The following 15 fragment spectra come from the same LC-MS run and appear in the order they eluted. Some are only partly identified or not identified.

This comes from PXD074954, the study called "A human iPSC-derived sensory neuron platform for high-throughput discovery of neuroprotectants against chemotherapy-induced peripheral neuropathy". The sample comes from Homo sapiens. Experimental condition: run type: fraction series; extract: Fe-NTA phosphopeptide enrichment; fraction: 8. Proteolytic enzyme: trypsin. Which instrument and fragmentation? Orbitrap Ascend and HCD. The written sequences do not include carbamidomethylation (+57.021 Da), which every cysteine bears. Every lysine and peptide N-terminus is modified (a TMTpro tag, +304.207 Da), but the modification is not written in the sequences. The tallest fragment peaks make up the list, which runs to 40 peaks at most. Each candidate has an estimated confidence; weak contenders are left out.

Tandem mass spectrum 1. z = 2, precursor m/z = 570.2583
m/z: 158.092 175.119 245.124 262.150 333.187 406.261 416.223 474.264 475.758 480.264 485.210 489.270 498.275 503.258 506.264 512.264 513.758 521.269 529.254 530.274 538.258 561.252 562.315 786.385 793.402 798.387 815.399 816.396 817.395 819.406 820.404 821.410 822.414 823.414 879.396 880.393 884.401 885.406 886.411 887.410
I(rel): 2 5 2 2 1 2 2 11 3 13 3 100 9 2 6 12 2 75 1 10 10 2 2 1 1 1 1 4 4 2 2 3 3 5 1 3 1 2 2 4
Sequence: TS(ph)SM(ox)ASR
How sure: 45%
Other candidates: TSS(ph)M(ox)ASR 40%; other 15%
From protein: Thioredoxin-interacting protein (TXNIP, Q9H3M7)
Matched peaks, assuming the first: 158.092 (y(1)-NH3), 175.119 (y(1)), 245.124 (y(2)-NH3), 262.150 (y(2)), 333.187 (y(3)), 406.261 (b(1)), 416.223 (y(4)-CH4SO), 503.258 (y(5)-CH4SO), 521.269 (precursor-H3PO4²⁺), 538.258 (precursor-CH4SO²⁺), 561.252 (precursor-H2O²⁺), 562.315 (b(3)-H3PO4)

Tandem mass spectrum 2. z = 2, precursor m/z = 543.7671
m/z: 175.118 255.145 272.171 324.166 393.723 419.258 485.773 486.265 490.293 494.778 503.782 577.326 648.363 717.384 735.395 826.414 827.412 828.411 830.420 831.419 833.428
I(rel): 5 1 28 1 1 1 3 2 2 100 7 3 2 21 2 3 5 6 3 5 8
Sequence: NASAS(ph)PR
How sure: 95%
Error: +0.5 ppm | Explained intensity: 78% | Backbone bonds with an ion: 6 of 6 | From protein: Tau-tubulin kinase 1 (TTBK1, Q5TCY1)
Matched peaks: 175.118 (y(1)), 255.145 (y(2)-NH3), 272.171 (y(2)), 419.258 (b(1)), 490.293 (b(2)), 494.778 (precursor-H3PO4²⁺), 577.326 (b(3)), 648.363 (b(4)), 717.384 (b(5)-H3PO4)

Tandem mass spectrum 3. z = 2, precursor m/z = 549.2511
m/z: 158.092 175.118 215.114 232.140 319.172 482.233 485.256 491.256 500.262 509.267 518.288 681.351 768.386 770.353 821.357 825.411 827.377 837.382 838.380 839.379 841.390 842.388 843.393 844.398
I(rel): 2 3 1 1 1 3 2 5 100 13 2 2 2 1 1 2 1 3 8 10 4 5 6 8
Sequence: S(ph)GSYSGR
How sure: 55%
Other candidates: SGS(ph)YSGR 35%
From protein: Cyclin-dependent kinase 12 (CDK12, Q9NYV4)
Matched peaks, assuming the first: 158.092 (y(1)-NH3), 175.118 (y(1)), 215.114 (y(2)-NH3), 232.140 (y(2)), 319.172 (y(3)), 482.233 (y(4)), 500.262 (precursor-H3PO4²⁺), 518.288 (b(3)-H3PO4), 681.351 (b(4)-H3PO4), 768.386 (b(5)-H3PO4), 825.411 (b(6)-H3PO4)

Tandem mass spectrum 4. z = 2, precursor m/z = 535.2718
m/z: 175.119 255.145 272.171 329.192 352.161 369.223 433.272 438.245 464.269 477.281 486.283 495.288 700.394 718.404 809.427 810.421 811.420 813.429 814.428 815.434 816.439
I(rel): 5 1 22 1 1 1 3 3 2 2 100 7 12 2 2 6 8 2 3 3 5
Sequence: TAGS(ph)PPR
How sure: 35%
Other candidates: other 65%
Matched peaks: 175.119 (y(1)), 255.145 (y(2)-NH3), 272.171 (y(2)), 369.223 (y(3)), 438.245 (y(4)-H3PO4), 486.283 (precursor-H3PO4²⁺), 700.394 (b(5)-H3PO4)

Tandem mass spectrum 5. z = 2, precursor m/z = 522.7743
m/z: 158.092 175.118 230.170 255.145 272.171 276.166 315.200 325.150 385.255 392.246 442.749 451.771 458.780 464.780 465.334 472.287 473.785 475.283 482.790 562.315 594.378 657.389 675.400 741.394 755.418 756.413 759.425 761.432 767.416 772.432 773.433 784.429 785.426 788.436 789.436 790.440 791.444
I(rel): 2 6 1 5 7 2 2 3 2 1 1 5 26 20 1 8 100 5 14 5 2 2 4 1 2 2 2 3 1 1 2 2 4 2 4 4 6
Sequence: no reliable match

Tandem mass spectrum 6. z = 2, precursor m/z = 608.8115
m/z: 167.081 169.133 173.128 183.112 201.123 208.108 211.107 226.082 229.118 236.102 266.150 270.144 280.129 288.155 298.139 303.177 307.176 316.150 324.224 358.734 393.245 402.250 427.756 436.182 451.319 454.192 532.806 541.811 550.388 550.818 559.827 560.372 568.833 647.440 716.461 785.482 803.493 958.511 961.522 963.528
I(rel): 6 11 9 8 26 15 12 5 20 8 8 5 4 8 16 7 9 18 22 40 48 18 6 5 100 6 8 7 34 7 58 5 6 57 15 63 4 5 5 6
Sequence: unassigned

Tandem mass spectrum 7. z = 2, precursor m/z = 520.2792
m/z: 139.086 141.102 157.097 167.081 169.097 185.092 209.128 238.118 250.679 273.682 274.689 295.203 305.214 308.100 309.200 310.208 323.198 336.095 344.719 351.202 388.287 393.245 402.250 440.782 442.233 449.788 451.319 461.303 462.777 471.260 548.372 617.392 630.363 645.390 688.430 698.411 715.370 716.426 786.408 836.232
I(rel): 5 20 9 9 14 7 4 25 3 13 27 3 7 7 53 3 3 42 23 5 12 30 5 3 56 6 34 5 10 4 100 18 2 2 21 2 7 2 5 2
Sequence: none found

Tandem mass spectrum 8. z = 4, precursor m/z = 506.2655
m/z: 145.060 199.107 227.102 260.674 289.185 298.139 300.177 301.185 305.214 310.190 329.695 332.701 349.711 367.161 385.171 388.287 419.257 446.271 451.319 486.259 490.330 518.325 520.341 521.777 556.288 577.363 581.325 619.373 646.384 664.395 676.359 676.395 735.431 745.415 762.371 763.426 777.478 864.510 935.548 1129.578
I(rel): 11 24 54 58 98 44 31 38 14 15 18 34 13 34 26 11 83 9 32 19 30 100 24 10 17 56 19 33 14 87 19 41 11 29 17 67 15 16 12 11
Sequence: GGVTGSPEASISGS(ph)K
How sure: 99%
Error: +0.1 ppm | Explained intensity: 81% | Backbone bonds with an ion: 7 of 14 | From protein: Neuroblast differentiation-associated protein AHNAK (AHNAK, Q09666)
Matched peaks: 145.060 (internal-GS), 199.107 (internal-PE-CO), 227.102 (internal-PE), 260.674 (y(2)-H3PO4²⁺), 289.185 (y(3)-H3PO4²⁺), 298.139 (internal-PEA), 305.214 (tag ion), 332.701 (y(4)-H3PO4²⁺), 385.171 (internal-SPEA), 419.257 (b(2)), 451.319 (y(1)), 490.330 (a(3)), 518.325 (b(3)), 520.341 (y(2)-H3PO4), 577.363 (y(3)-H3PO4), 581.325 (y(9)-H3PO4²⁺), 619.373 (b(4)), 664.395 (y(4)-H3PO4), 676.395 (b(5)), 735.431 (a(6)), 745.415 (b(6)-H2O), 762.371 (y(4)), 763.426 (b(6)), 777.478 (y(5)-H3PO4), 864.510 (y(6)-H3PO4), 935.548 (y(7)-H3PO4), 1129.578 (b(10)-H2O)

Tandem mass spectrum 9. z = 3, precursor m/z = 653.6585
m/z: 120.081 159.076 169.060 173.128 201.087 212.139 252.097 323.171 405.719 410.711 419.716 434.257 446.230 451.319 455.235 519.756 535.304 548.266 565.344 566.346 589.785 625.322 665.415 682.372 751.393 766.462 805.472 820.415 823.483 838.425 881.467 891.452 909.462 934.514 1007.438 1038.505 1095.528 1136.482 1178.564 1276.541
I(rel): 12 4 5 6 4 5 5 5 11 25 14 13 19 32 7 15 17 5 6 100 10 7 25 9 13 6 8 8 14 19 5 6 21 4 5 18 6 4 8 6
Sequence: ETFS(ph)SAEGTVDK
How sure: 65%
Other candidates: ETFSS(ph)AEGTVDK 35%
From protein: Transcriptional regulator ATRX (ATRX, P46100)
Matched peaks, assuming the first: 120.081 (imm F), 159.076 (internal-SA), 201.087 (internal-AE), 434.257 (b(1)), 451.319 (y(1)), 535.304 (b(2)), 566.346 (y(2)), 665.415 (y(3)), 682.372 (b(3)), 751.393 (b(4)-H3PO4), 766.462 (y(4)), 805.472 (y(5)-H2O), 823.483 (y(5)), 838.425 (b(5)-H3PO4), 909.462 (b(6)-H3PO4), 934.514 (y(6)-H2O), 1007.438 (b(6)), 1038.505 (b(7)-H3PO4), 1095.528 (b(8)-H3PO4), 1136.482 (b(7)), 1276.541 (b(9)-H2O)

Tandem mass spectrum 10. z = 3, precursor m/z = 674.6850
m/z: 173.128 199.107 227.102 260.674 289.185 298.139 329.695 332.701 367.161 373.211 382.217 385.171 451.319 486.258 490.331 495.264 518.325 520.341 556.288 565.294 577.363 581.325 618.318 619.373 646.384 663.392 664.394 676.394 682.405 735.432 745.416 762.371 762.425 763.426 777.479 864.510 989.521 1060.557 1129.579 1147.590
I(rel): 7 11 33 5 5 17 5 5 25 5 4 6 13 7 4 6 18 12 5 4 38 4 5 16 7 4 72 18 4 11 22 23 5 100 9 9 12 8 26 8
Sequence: GGVTGSPEASISGS(ph)K
How sure: 99%
Error: +0.2 ppm | Explained intensity: 85% | Backbone bonds with an ion: 10 of 14 | From protein: Neuroblast differentiation-associated protein AHNAK (AHNAK, Q09666)
Matched peaks: 199.107 (internal-PE-CO), 227.102 (internal-PE), 260.674 (y(2)-H3PO4²⁺), 289.185 (y(3)-H3PO4²⁺), 298.139 (internal-PEA), 332.701 (y(4)-H3PO4²⁺), 385.171 (internal-SPEA), 451.319 (y(1)), 490.331 (a(3)), 518.325 (b(3)), 520.341 (y(2)-H3PO4), 577.363 (y(3)-H3PO4), 581.325 (y(9)-H3PO4²⁺), 618.318 (y(2)), 619.373 (b(4)), 664.394 (y(4)-H3PO4), 676.394 (b(5)), 735.432 (a(6)), 745.416 (b(6)-H2O), 762.371 (y(4)), 763.426 (b(6)), 777.479 (y(5)-H3PO4), 864.510 (y(6)-H3PO4), 989.521 (b(8)), 1060.557 (b(9)), 1129.579 (b(10)-H2O), 1147.590 (b(10))

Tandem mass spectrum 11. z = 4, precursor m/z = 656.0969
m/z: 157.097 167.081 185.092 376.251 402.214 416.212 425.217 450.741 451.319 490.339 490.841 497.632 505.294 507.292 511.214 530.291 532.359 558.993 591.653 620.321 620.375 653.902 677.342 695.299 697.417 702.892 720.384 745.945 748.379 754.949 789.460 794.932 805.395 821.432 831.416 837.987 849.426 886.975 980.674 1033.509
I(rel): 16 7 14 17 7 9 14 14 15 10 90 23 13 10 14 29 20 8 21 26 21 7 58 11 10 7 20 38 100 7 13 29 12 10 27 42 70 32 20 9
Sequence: AEDGATPSPSNET(ph)PKK
How sure: 99%
Error: +0.7 ppm | Explained intensity: 83% | Backbone bonds with an ion: 10 of 15 | From protein: Myristoylated alanine-rich C-kinase substrate (MARCKS, P29966)
Matched peaks: 157.097 (internal-PS-CO), 167.081 (internal-PS-H2O), 185.092 (internal-PS), 376.251 (b(1)), 451.319 (y(1)), 490.841 (y(3)²⁺), 505.294 (b(2)), 530.291 (y(8)³⁺), 532.359 (y(4)-H3PO4²⁺), 591.653 (y(10)³⁺), 620.321 (b(3)), 653.902 (y(6)-H3PO4²⁺), 677.342 (b(4)), 697.417 (y(7)-H3PO4²⁺), 702.892 (y(6)²⁺), 720.384 (a(5)), 745.945 (y(8)-H3PO4²⁺), 748.379 (b(5)), 789.460 (y(9)-H3PO4²⁺), 794.932 (y(8)²⁺), 821.432 (a(6)), 831.416 (b(6)-H2O), 837.987 (y(10)-H3PO4²⁺), 849.426 (b(6)), 886.975 (y(10)²⁺), 980.674 (y(3)), 1033.509 (b(8))

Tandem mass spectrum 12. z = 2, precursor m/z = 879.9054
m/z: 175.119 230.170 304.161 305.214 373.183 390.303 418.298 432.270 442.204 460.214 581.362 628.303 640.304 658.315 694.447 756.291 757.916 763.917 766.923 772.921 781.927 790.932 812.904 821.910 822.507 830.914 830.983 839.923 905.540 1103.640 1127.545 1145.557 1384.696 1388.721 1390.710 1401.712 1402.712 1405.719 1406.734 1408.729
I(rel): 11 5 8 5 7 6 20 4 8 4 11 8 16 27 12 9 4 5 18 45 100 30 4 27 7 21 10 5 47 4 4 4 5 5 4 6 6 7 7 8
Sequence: LYLQT(ph)PTSS(ph)ER
How sure: 90%
Other candidates: LYLQT(ph)PTS(ph)SER 5%
Error: -0.0 ppm | Explained intensity: 37% | Backbone bonds with an ion: 7 of 10 | From protein: Ankyrin-2 (ANK2, Q01484)
Matched peaks, assuming the first: 175.119 (y(1)), 304.161 (y(2)), 305.214 (tag ion), 373.183 (y(3)-H3PO4), 390.303 (a(1)), 418.298 (b(1)), 460.214 (y(4)-H3PO4), 581.362 (b(2)), 658.315 (y(6)-H3PO4), 694.447 (b(3)), 756.291 (y(6)), 822.507 (b(4)), 830.914 (precursor-H3PO4²⁺), 905.540 (b(5)-H3PO4), 1103.640 (b(7)-H3PO4)

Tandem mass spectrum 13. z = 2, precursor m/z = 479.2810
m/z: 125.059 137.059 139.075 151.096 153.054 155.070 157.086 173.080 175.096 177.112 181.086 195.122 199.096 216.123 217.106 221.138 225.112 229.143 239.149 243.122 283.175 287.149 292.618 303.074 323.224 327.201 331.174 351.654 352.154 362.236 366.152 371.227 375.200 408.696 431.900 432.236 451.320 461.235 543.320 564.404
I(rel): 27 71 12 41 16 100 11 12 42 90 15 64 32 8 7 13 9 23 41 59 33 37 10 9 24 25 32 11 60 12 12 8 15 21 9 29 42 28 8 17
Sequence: no peptide assigned

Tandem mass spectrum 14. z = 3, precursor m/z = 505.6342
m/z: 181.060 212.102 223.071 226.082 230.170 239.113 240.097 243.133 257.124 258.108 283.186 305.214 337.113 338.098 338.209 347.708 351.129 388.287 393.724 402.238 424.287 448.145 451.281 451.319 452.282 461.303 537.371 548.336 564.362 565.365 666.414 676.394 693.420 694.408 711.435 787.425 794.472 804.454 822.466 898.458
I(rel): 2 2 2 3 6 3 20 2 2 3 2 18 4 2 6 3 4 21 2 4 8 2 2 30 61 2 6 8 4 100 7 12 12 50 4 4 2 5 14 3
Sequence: FLEQQNK
How sure: 85%
Other candidates: other 15%
Error: +3.8 ppm | Explained intensity: 81% | Backbone bonds with an ion: 6 of 6
Matched peaks: 240.097 (internal-EQ-H2O), 243.133 (internal-LE), 257.124 (internal-QQ), 258.108 (internal-EQ), 283.186 (y(2)²⁺), 305.214 (tag ion), 424.287 (a(1)), 451.319 (y(1)), 452.282 (b(1)), 537.371 (a(2)), 548.336 (y(2)-NH3), 565.365 (b(2)), 666.414 (a(3)), 676.394 (b(3)-H2O), 693.420 (y(3)), 694.408 (b(3)), 794.472 (a(4)), 804.454 (b(4)-H2O), 822.466 (b(4))

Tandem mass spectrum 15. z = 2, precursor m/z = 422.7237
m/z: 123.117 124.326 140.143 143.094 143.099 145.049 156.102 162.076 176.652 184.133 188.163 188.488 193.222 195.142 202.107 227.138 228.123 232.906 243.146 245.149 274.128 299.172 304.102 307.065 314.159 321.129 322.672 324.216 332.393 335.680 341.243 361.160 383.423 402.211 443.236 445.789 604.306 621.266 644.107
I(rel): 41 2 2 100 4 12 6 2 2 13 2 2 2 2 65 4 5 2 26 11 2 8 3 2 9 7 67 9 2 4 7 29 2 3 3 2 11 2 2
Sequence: none found